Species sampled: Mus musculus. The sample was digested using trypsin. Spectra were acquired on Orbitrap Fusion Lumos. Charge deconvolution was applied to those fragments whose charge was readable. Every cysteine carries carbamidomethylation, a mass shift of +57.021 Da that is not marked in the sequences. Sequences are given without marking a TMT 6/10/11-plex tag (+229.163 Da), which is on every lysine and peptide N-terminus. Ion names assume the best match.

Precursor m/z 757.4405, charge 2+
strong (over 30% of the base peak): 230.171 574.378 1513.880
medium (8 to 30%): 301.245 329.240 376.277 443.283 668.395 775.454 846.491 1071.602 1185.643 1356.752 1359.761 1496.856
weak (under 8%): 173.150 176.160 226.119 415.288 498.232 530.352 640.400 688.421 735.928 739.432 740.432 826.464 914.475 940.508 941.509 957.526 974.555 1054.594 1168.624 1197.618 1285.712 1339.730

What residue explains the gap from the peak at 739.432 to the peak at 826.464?
The gap comes to 87.032. The residue that fits is serine (S), residue mass 87.032.

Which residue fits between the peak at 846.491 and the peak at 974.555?
The match is glutamine (Q): gap 128.064, residue mass 128.059.

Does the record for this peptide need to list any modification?
Negative.

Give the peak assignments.
226.119: internal PQ; 230.171: cleaved tag; 301.245: a_1; 329.240: b_1; 376.277: y_1; 415.288: a_2; 443.283: b_2; 498.232: internal PQASN; 574.378: y_3; 640.400: a_4; 668.395: b_4; 688.421: y_4; 739.432: b_5; 775.454: y_5; 826.464: b_6; 846.491: y_6; 940.508: b_7; 941.509: b_7 M+1; 957.526: y_7-17; 974.555: y_7; 1071.602: y_8; 1168.624: y_9-17; 1185.643: y_9; 1513.880: p

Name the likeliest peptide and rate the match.
VNPQASNPTK - near certain